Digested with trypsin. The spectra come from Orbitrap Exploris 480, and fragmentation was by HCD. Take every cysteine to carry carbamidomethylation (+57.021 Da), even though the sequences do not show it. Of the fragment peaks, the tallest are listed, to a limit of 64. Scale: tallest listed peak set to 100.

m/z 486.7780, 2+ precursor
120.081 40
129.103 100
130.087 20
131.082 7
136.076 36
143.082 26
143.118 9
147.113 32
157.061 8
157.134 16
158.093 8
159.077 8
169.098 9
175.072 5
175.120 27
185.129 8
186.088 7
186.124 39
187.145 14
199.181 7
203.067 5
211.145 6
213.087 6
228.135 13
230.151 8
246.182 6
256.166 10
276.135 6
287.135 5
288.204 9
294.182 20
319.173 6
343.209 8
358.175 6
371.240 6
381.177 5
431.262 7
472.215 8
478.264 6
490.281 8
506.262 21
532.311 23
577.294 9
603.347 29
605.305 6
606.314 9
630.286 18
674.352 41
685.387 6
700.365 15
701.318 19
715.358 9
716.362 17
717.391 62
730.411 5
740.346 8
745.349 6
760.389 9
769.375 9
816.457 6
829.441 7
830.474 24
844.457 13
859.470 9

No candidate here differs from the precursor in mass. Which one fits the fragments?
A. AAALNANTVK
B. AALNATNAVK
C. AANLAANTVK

AALNATNAVK, labeled B.

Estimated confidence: 99%
Interpreted peaks: 129.103 y1-H2O | 130.087 y1-NH3 | 143.082 b2 | 147.113 y1 | 246.182 y2 | 256.166 b3 | 287.135 int(NAT) | 358.175 int(ATNA) | 431.262 y4 | 478.264 prec-NH3²⁺ | 532.311 y5 | 603.347 y6 | 700.365 y7-NH3 | 717.391 y7 | 830.474 y8